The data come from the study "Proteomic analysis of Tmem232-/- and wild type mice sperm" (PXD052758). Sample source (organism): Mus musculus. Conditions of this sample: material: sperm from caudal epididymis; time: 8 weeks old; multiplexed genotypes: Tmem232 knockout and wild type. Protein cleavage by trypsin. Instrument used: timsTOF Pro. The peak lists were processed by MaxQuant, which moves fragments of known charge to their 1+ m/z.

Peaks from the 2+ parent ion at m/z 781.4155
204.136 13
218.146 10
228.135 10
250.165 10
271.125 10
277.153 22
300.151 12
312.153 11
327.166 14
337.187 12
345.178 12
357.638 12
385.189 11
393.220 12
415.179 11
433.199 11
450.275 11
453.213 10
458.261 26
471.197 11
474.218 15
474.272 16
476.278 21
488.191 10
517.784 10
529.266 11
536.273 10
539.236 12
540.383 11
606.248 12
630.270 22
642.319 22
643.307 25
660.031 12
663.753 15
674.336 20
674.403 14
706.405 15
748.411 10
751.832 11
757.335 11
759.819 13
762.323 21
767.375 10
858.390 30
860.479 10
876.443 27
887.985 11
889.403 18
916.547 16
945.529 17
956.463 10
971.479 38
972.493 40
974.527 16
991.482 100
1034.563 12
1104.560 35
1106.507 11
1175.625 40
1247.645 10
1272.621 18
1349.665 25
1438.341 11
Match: VLSSAIDADLMELGK, probability 0.90
Modifications: none
Molecular formula: C67H116N16O24S
Calculated mass: 1560.8069 Da
Explained intensity: 21%
Bonds covered: 5 of 14
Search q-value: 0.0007
Protein: DNA segment, Chr 17, human D6S56E 5 (D17H6S56E-5, A0ABJ3HKP8)
Position in protein: 489-503
Measured neutral mass: 1560.816 Da
Annotation: y9 (991.482); y10 (1104.560); y8 (876.443); b5 (458.261); y13 (1349.665); y2 (204.136)